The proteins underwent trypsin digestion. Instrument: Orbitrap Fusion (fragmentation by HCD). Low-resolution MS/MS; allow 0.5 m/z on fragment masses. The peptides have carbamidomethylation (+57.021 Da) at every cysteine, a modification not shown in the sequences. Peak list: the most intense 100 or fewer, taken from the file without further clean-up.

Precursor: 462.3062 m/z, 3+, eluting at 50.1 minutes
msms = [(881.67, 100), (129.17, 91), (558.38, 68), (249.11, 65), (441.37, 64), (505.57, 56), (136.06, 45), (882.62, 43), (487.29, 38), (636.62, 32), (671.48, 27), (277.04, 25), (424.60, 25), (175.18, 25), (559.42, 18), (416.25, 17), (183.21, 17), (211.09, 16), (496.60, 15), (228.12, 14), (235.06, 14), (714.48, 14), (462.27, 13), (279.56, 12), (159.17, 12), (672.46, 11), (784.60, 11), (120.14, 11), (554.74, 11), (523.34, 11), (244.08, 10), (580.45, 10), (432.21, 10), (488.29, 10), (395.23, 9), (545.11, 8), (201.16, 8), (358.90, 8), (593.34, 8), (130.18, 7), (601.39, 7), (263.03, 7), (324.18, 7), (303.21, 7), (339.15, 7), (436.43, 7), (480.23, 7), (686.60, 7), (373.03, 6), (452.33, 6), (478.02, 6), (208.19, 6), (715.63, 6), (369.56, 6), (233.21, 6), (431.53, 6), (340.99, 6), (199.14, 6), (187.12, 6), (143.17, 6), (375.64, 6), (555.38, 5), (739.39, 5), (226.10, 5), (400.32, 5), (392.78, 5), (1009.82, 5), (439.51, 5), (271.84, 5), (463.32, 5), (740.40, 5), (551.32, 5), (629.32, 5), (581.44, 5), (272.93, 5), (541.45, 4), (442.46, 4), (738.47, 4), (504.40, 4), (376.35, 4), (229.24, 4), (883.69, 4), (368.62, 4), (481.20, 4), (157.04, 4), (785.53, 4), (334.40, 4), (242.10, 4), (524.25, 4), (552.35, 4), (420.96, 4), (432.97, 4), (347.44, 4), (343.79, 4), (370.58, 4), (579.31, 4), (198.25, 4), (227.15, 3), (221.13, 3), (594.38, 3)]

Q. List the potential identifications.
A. IYVKPLLAALKR (99%)

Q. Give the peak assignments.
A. y1 +R (175.18), y2 +K (303.21), y3 +L (416.25), y4 +A (487.29), y5 +A (558.38), y6 +L (671.48), y7 +L (784.60), y8 +P (881.67), y8²⁺ (441.37), y9 +K (1009.82), y9²⁺ (505.57), y10²⁺ +V (554.74), y11²⁺ +Y (636.62), b2 +IY (277.04), b3 +V (376.35), b4 +K (504.40), b5 +P (601.39), b6 +L (714.48), a2 (249.11), Imm-Y (136.06), y4 M+1 (488.29), y5 M+1 (559.42), y6 M+1 (672.46), b6 M+1 (715.63), y7 M+1 (785.53), y8 M+1 (882.62)

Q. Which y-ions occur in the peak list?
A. y1, y2, y3, y4, y5, y6, y7, y8, y9, y10 and y11.

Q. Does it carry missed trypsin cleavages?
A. Missed cleavages: 1; C-terminal to K11.

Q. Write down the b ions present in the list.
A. b2, b3, b4, b5 and b6.

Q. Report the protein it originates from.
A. Phosphoribosylformylglycinamidine cyclo-ligase (purM, A0AAX3WL74), residues 233 to 244.